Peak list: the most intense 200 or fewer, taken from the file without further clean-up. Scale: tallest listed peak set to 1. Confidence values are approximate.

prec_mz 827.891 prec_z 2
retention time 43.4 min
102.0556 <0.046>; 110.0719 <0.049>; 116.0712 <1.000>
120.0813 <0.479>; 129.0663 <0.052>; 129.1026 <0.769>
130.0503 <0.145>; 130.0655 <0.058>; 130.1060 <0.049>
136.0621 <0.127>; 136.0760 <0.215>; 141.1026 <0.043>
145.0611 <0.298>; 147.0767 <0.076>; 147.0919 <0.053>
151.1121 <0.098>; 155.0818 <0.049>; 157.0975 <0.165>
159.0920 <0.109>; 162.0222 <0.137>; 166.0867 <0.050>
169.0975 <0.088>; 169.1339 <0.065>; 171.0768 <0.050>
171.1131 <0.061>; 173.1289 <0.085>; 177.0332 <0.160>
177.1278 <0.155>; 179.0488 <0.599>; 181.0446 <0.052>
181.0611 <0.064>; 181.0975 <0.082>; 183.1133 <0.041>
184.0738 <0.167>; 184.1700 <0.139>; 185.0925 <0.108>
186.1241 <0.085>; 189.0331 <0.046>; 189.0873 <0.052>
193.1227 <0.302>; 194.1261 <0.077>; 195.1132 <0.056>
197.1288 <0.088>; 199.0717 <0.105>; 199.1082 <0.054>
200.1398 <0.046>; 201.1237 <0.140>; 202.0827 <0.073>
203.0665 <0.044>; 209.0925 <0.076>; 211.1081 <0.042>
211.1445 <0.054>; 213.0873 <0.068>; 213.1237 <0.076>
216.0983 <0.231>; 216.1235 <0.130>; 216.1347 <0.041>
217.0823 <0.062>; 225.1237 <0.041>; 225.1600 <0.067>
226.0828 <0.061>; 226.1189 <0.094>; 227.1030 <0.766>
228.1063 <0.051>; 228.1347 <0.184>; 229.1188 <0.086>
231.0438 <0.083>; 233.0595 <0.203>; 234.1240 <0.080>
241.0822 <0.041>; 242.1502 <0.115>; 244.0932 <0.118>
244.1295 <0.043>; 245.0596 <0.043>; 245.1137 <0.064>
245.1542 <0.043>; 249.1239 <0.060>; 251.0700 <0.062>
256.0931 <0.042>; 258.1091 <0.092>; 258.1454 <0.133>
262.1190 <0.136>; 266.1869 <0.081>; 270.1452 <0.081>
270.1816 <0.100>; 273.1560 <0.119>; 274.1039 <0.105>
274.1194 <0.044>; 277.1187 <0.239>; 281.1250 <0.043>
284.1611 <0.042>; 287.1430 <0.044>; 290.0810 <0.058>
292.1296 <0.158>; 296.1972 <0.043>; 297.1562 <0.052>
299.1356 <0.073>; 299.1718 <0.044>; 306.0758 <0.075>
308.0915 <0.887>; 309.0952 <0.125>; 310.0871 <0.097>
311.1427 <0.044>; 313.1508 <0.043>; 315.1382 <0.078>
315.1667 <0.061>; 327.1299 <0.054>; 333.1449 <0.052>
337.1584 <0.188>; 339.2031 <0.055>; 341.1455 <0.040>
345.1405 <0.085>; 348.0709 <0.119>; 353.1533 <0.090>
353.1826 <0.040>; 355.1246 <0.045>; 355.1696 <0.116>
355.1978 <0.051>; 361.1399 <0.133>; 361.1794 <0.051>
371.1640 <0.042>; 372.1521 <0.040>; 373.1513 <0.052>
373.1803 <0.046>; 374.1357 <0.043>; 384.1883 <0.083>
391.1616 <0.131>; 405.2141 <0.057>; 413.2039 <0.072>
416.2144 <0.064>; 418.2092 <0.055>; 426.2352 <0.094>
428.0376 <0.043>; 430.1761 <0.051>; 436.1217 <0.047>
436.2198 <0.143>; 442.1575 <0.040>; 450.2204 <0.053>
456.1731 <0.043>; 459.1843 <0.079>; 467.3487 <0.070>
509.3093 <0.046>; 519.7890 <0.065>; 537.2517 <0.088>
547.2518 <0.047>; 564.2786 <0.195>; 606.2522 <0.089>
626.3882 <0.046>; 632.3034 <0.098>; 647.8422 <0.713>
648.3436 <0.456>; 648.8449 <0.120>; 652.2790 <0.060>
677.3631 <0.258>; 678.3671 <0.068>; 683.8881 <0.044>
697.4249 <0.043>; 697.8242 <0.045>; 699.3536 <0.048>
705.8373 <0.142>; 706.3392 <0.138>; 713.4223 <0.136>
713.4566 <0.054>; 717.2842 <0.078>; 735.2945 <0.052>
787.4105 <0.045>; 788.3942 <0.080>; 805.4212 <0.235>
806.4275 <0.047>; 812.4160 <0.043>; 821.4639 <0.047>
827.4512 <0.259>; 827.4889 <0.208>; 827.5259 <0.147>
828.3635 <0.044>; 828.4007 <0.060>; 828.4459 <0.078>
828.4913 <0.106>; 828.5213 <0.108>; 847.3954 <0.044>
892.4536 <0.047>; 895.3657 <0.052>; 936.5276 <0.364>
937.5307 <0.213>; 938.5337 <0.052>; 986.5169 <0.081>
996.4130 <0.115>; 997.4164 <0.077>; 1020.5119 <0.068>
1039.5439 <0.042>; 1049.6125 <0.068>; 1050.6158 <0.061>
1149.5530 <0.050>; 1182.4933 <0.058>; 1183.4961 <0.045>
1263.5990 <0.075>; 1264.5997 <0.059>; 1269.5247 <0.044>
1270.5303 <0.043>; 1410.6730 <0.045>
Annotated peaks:
immonium E: 102.0556
y1: 116.0712
immonium F: 120.0813
immonium Y: 136.0760
b2: 145.0611
y2-H2O: 227.1030
y2-H2O M+1: 228.1063
y2: 245.1137
b3: 273.1560
int SQE-H2O: 327.1299
int SQE: 345.1405
int QEN: 372.1521
int ENF-H2O: 373.1513
int ENF: 391.1616
int YQL: 405.2141
b4-H2O: 418.2092
b4: 436.2198
int SQEN: 459.1843
b5-NH3: 547.2518
b5: 564.2786
b11 2+: 632.3034
b6: 677.3631
b6 M+1: 678.3671
b12 2+: 705.8373
b12 2+ M+1: 706.3392
b7-H2O: 787.4105
b7-NH3: 788.3942
b7: 805.4212
b7 M+1: 806.4275
b8: 892.4536
b9: 1020.5119
b10: 1149.5530
b11: 1263.5990
b11 M+1: 1264.5997
b12: 1410.6730
Top hit: SGKYQLQSQENFEP (confidence 99%)
Formula: C72H107N19O26 | Intensity explained: 24% | Cleavages seen: 12 of 13 | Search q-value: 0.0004 | Protein: Fatty acid-binding protein, liver (Fabp1, P12710) | Position in protein: 4-17 | Precursor neutral mass: 1653.767 Da | Stretches of unproven order: S1-G2

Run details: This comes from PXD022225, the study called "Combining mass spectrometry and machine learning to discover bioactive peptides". The analysed material came from Mus musculus. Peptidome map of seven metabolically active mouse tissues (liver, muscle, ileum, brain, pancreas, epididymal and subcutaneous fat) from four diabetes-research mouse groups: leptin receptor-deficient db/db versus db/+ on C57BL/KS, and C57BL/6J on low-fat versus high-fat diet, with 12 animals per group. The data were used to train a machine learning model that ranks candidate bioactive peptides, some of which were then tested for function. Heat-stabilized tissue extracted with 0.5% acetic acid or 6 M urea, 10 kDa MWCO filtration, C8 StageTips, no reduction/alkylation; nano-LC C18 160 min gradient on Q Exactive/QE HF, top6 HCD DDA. Enzyme: none (no digestion step). Dissociation method: HCD.